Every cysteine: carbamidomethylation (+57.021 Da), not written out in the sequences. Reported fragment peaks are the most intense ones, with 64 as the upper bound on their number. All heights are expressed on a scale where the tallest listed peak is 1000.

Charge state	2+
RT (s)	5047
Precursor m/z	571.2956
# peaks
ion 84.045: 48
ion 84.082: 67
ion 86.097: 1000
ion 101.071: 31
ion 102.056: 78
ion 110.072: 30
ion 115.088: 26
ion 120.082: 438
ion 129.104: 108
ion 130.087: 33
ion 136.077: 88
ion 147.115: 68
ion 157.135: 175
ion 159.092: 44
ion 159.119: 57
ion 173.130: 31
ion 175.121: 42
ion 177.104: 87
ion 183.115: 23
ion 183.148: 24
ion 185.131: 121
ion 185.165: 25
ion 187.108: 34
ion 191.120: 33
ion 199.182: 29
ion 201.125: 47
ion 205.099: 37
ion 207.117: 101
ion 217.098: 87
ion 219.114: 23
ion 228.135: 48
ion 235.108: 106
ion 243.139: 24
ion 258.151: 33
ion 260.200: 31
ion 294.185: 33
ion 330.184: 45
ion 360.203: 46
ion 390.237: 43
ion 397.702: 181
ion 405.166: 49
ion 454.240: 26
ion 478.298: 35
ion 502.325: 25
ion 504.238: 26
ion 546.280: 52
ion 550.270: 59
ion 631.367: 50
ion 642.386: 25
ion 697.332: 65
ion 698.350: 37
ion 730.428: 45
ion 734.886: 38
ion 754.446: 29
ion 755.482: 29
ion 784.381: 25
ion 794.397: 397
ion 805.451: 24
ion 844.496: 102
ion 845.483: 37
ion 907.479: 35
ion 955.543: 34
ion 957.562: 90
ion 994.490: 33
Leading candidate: FSLPFCVGSK
Certainty: very strong, 99%
Mods: only the fixed ones
Chemical formula: C53H80N12O14S
Calculated monoisotopic mass: 1140.5638 Da
Precursor error: +11.3 ppm
Bonds covered: 7 of 9
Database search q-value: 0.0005
From protein: Transmembrane 9 superfamily member 3 (TM9SF3, Q9HD45)
Protein's organism: Homo sapiens
Termini: one end was not made by the enzyme
Order not shown by the fragments: V7-S9
Peak assignments:
- 86.097: L/I immonium
- 120.082: F immonium
- 794.397: y7
- 397.702: y7++
- 129.104: y1-H2O
- 235.108: b2
- 207.117: a2
- 217.098: b2-H2O
- 147.115: y1
- 84.082: K-NH3 immonium
- 697.332: y6
- 550.270: y5
- 201.125: SL internal
- 330.184: b3-H2O
- 390.237: y4
- 907.479: y8
- 130.087: y1-NH3
- 994.490: y9
- 173.130: SL-CO internal
- 454.240: y8++
- 183.115: SL-H2O internal

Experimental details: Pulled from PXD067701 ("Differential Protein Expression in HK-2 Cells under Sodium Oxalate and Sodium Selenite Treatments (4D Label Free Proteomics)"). Sampled organism(s): Homo sapiens. Recorded for this sample: strain: HK-2; material: cells. The protease here was trypsin. The peptide ions were fragmented by HCD; the mass spectrometer was Q Exactive.